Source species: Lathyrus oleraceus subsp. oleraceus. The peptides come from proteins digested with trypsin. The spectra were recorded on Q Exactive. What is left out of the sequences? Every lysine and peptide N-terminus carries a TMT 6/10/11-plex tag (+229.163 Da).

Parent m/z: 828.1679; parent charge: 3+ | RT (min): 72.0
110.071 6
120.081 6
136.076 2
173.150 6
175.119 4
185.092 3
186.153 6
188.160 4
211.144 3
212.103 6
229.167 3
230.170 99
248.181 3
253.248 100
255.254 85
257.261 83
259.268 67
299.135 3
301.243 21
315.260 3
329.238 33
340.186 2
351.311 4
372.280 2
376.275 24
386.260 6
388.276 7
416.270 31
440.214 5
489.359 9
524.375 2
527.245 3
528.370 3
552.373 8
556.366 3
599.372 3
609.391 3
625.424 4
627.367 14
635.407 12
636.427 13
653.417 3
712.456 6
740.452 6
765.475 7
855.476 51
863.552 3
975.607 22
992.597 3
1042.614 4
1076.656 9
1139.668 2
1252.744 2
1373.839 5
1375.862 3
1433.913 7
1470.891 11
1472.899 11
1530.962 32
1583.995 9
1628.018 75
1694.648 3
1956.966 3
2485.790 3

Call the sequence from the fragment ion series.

The precursor ion (m/z 828.1679, charge 3+) has a neutral mass of 2481.482 Da.

The y ions, taken from the C-terminus, build up from water plus a proton (19.018):
y1 376.275: +357.257 = K(+229.16)
y2 489.359: +113.084 = L/I
y3 636.427: +147.068 = F
y4 765.475: +129.048 = E
y6 975.607: +210.132 = tentatively L/I + P, order unknown
y7 1076.656: +101.049 = T
y8 1433.913: +357.257 = K(+229.16)
y9 1530.962: +97.049 = P
y10 1628.018: +97.056 = P
From the last y ion to the whole peptide (MH+): 854.47 = an unread stretch

Beginning at a proton (1.007), read the b ions from the N-terminus:
b1 329.238: +328.231 = V with the terminal +229.16
b2 416.270: +87.032 = S
b4 627.367: +211.097 = tentatively N + P, order unknown
b5 740.452: +113.085 = L/I
b6 855.476: +115.024 = D

Sequence with mass gaps: VS<gap 211.097>LDPPKT<gap 210.132>EFLK. L stands for leucine or isoleucine, which have the same mass.

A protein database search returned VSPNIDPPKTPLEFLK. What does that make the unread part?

- PN: calculated 211.096, observed 211.097
- PL: calculated 210.137, observed 210.132
Its calculated mass is 2481.482 Da, and the precursor gives 2481.482.

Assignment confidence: high
Explained peaks: 120.081: imm. F, 230.170: intact tag, 299.135: int SPN, 301.243: a1, 329.238: b1, 340.186: int PLE, 376.275: y1, 388.276: a2, 416.270: b2, 440.214: int PNID, 489.359: y2, 552.373: int PPK, 556.366: int PKT, 599.372: a4, 627.367: b4, 636.427: y3, 653.417: int PPKT, 712.456: a5, 740.452: b5, 765.475: y4, 855.476: b6, 863.552: int PPKTPL, 975.607: y6, 1076.656: y7, 1433.913: y8, 1530.962: y9, 1628.018: y10